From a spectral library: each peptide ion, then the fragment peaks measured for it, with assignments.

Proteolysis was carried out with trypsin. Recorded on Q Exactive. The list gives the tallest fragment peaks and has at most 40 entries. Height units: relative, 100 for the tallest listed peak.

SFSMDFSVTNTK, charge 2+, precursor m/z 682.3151
m/z 120.08 intensidad 39 "imm F"
m/z 129.10 intensidad 12 "y1-H2O"
m/z 130.09 intensidad 11 "y1-NH3"
m/z 136.08 intensidad 56
m/z 143.08 intensidad 10
m/z 147.11 intensidad 18 "y1"
m/z 162.09 intensidad 9
m/z 191.09 intensidad 9
m/z 199.18 intensidad 71
m/z 207.11 intensidad 100 "a2"
m/z 216.10 intensidad 9
m/z 226.08 intensidad 18
m/z 227.18 intensidad 42
m/z 235.11 intensidad 28 "b2"
m/z 243.11 intensidad 10
m/z 244.09 intensidad 8
m/z 248.16 intensidad 7 "y2"
m/z 249.16 intensidad 30
m/z 260.20 intensidad 8
m/z 269.12 intensidad 7
m/z 277.15 intensidad 10
m/z 297.12 intensidad 14
m/z 304.13 intensidad 11 "b3-H2O"
m/z 322.14 intensidad 12 "b3"
m/z 334.11 intensidad 8 "int(SMD)"
m/z 362.20 intensidad 8 "y3"
m/z 390.24 intensidad 10
m/z 418.27 intensidad 17
m/z 463.25 intensidad 24 "y4"
m/z 531.35 intensidad 7
m/z 602.39 intensidad 7
m/z 618.38 intensidad 11
m/z 649.35 intensidad 11 "y6"
m/z 765.45 intensidad 10
m/z 796.42 intensidad 9 "y7"
m/z 860.48 intensidad 30
m/z 911.45 intensidad 14 "y8"
m/z 973.57 intensidad 16
m/z 1129.51 intensidad 12 "y10"
m/z 1136.63 intensidad 24
Probability correct: 99%

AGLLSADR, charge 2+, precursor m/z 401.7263
m/z 101.07 intensidad 4 "a2"
m/z 112.09 intensidad 5 "imm R-NH3"
m/z 113.07 intensidad 3
m/z 115.09 intensidad 3
m/z 116.07 intensidad 8
m/z 120.08 intensidad 3
m/z 129.07 intensidad 8 "b2"
m/z 129.10 intensidad 5
m/z 143.12 intensidad 10 "int(GL-CO)"
m/z 158.06 intensidad 4
m/z 158.09 intensidad 11 "y1-NH3"
m/z 159.08 intensidad 5 "int(SA)"
m/z 171.11 intensidad 4 "int(GL)"
m/z 173.13 intensidad 3 "int(LS-CO)"
m/z 175.12 intensidad 60 "y1"
m/z 183.11 intensidad 3 "int(LS-H2O)"
m/z 197.13 intensidad 6
m/z 199.18 intensidad 11
m/z 201.12 intensidad 4 "int(LS)"
m/z 214.16 intensidad 3 "a3"
m/z 242.15 intensidad 18 "b3"
m/z 261.16 intensidad 3
m/z 273.12 intensidad 15 "y2-NH3"
m/z 274.10 intensidad 3
m/z 276.17 intensidad 10
m/z 290.15 intensidad 4 "y2"
m/z 344.16 intensidad 5 "y3-NH3"
m/z 361.18 intensidad 12 "y3"
m/z 413.18 intensidad 3
m/z 430.20 intensidad 2 "y4-H2O"
m/z 431.19 intensidad 7 "y4-NH3"
m/z 448.22 intensidad 100 "y4"
m/z 459.22 intensidad 3
m/z 543.29 intensidad 7 "y5-H2O"
m/z 544.28 intensidad 4
m/z 561.30 intensidad 76 "y5"
m/z 590.32 intensidad 4
m/z 615.39 intensidad 2
m/z 674.39 intensidad 6 "y6"
m/z 731.41 intensidad 13 "y7"
Probability correct: 99%